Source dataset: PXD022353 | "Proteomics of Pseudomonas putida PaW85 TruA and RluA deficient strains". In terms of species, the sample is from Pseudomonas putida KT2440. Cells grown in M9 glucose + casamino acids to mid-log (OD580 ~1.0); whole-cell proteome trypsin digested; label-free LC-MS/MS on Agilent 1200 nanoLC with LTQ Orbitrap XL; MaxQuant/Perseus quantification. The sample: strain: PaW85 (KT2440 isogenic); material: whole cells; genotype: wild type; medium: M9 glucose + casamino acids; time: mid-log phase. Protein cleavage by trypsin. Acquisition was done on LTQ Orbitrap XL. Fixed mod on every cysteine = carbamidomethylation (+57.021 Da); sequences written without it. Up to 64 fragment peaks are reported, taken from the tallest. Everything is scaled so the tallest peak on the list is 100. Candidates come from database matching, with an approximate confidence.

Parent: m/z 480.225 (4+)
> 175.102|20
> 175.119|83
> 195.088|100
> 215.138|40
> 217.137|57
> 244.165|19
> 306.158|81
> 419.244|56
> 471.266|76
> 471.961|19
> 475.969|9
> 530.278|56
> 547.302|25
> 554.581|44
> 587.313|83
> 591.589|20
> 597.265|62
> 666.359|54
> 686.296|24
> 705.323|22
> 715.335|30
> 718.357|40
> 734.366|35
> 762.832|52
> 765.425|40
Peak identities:
ion	m/z
int GH	195.09
y1	175.12
y2	306.16
y15³⁺	597.27
y4-NH3	530.28
y3	419.24
y12²⁺	762.83
y13³⁺	554.58
y4	547.30
b12²⁺	686.30
y11²⁺	705.32
prec-NH3⁴⁺	475.97
Proposed sequence: KAGHDNYRPCGDQLMR
Match confidence: 0.99
PTMs: only the fixed ones
Elemental formula: C78H124N28O25S2
Bond coverage: 8 of 15
From protein: DUF1456 family protein (PP_1190, Q88NL7)
Species: Pseudomonas putida
Precursor neutral mass: 1916.871 Da